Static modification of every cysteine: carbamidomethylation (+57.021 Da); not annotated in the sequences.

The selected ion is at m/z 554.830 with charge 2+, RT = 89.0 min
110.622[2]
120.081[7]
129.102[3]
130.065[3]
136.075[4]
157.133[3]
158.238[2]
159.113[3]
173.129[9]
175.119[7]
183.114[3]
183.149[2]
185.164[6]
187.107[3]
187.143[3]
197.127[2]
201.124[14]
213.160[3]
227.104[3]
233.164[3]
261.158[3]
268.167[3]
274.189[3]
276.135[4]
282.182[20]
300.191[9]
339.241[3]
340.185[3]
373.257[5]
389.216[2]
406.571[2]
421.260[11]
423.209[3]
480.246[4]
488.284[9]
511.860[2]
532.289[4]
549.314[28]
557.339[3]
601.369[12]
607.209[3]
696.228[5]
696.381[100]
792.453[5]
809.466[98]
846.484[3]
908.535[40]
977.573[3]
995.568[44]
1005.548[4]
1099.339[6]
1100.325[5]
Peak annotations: 175.119 (y1 +R) | 274.189 (y2 +V) | 421.260 (y3 +F) | 549.314 (y4 +Q) | 696.381 (y5 +F) | 809.466 (y6 +L) | 908.535 (y7 +V) | 995.568 (y8 +S) | 201.124 (b2 +LS) | 300.191 (b3 +V) | 532.289 (y4-NH3) | 340.185 (y5-NH3 2+) | 183.114 (b2-H2O) | 282.182 (b3-H2O) | 173.129 (a2) | 159.113 (internal SV-CO) | 185.164 (internal VL-CO) | 187.107 (internal SV) | 213.160 (internal VL) | 233.164 (internal LF-CO) | 261.158 (internal LF) | 276.135 (internal FQ) | 389.216 (internal LFQ) | 488.284 (internal VLFQ) | 120.081 (immonium F)
Putative peptide: LSVLFQFVR [99%]
Modifications: none; Monoisotopic mass: 1107.6441 Da; Intensity explained: 81%; Bond coverage: 8 of 8; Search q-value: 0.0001; Precursor neutral mass: 1107.645 Da; Order taken from the database: none

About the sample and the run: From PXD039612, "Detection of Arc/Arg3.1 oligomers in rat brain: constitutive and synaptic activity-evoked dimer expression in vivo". Taxon: Rattus norvegicus. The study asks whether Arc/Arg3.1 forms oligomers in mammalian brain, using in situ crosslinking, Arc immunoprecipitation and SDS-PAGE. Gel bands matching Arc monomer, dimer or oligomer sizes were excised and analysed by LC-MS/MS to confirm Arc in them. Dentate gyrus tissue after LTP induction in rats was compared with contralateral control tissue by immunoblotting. The proteins were cleaved with trypsin. For these measurements the instrument was Orbitrap Exploris 480 and fragmentation was done by HCD.